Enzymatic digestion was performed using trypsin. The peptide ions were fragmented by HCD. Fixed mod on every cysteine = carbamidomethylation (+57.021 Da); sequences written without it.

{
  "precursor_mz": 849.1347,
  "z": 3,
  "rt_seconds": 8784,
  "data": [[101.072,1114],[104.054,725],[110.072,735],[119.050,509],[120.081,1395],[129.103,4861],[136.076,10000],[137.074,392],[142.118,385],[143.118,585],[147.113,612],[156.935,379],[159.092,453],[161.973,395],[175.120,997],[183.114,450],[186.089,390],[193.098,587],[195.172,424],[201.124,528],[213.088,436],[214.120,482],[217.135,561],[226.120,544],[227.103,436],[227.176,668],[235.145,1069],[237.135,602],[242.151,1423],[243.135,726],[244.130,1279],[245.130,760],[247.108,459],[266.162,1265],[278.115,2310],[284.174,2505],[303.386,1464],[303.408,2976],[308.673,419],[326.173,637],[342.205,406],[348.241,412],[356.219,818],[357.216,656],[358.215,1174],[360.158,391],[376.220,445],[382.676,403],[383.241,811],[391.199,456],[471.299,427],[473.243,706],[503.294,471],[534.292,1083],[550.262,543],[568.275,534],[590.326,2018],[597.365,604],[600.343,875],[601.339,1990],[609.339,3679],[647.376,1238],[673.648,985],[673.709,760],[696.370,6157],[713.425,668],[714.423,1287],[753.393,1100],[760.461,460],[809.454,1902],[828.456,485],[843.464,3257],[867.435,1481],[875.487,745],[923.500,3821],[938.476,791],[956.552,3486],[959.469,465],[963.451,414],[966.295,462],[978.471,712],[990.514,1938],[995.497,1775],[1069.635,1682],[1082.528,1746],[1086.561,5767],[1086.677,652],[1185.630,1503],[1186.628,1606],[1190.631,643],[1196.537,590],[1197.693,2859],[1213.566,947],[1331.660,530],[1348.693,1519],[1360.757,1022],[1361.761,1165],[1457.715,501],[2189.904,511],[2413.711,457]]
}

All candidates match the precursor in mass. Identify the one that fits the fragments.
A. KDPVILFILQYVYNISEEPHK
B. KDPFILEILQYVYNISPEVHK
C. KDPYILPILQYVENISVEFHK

Candidate B, KDPFILEILQYVYNISPEVHK. b and y ions that find a matching peak: 3 for A, 18 for B and 3 for C.

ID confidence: 99%
Fragment annotation:
imm(Y)	136.08
y6	696.37
y9	1086.56
y1-18	129.10
y8	923.50
y5	609.34
b8	956.55
b7	843.46
b10	1197.69
y2	284.17
internal YN	278.12
b5	601.34
y7	809.45
b9	1069.64
y10 iso1	1186.63
y11	1348.69
y10	1185.63
internal LQ	242.15
imm(F)	120.08
b6	714.42
b2	244.13
y2-18	266.16
internal PFI	358.22
b11 iso1	1361.76
imm(Q)	101.07
b11	1360.76
internal PFILE	600.34
internal ILE	356.22
y3	383.24
internal PF	245.13
imm(H)	110.07
internal LE	243.14
internal DPFI	473.24
internal PFILEI	713.43
internal IL	227.18
internal PEV	326.17
y1	147.11
internal VH	237.14
internal PF-28	217.14
b2-18	226.12
y11-17	1331.66
internal IS	201.12
internal QYV	391.20
internal IS-18	183.11
internal DP	213.09
b2-17	227.10
internal PFIL	471.30
internal DPF	360.16